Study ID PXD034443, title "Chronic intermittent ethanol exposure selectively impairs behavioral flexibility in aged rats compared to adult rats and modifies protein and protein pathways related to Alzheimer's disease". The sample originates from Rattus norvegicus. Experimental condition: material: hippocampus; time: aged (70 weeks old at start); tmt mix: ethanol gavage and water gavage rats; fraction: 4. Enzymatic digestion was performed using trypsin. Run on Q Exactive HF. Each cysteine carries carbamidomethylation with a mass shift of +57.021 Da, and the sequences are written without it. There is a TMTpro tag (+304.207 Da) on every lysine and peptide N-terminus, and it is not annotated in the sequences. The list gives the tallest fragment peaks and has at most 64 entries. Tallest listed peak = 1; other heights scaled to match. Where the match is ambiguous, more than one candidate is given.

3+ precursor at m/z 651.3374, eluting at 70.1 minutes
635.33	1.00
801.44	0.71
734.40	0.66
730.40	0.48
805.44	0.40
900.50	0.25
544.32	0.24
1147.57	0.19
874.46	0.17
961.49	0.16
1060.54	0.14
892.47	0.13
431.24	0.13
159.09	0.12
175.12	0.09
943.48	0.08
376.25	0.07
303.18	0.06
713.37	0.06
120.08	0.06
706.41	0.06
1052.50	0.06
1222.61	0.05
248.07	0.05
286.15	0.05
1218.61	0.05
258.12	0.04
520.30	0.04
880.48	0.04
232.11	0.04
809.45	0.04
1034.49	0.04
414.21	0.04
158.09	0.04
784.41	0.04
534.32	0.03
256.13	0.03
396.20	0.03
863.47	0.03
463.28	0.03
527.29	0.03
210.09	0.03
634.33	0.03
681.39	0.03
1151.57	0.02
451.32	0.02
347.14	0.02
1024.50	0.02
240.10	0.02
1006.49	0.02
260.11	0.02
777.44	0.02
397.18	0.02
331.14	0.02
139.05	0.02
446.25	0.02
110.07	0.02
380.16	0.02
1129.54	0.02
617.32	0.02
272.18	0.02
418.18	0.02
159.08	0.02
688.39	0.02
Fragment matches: 635.33 [b4] | 801.44 [y6] | 734.40 [b5] | 730.40 [y5] | 805.44 [b6] | 900.50 [y7] | 544.32 [y4] | 1147.57 [y9] | 874.46 [b7-18] | 1060.54 [y8] | 892.47 [b7] | 431.24 [y3] | 159.09 [W immonium] | 175.12 [y1] | 376.25 [b1] | 303.18 [y2] | 713.37 [y5-17] | 706.41 [a5] | 1052.50 [b8] | 1222.61 [b10] | 248.07 [int SC] | 286.15 [y2-17] | 1218.61 [y10] | 258.12 [int AW] | 520.30 [b3] | 232.11 [int CV-28] | 1034.49 [b8-18] | 414.21 [y3-17] | 158.09 [y1-17] | 784.41 [y6-17] | 463.28 [b2] | 527.29 [y4-17] | 1151.57 [b9] | 347.14 [int SCV] | 1024.50 [a8] | 260.11 [int CV] | 777.44 [a6] | 331.14 [int CVA] | 617.32 [b4-18] | 418.18 [int VASC] | 159.08 [int AS]
Candidate: ASGDVASCVAWLQQR (firm)
Calculated mass: 1950.9906 Da; Matched intensity: 88%; Backbone bonds with an ion: 14 of 14; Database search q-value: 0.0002; Protein: Spermatogenesis associated 2-like (Spata2L, A0ABK0M6R4); Taxon: Rattus norvegicus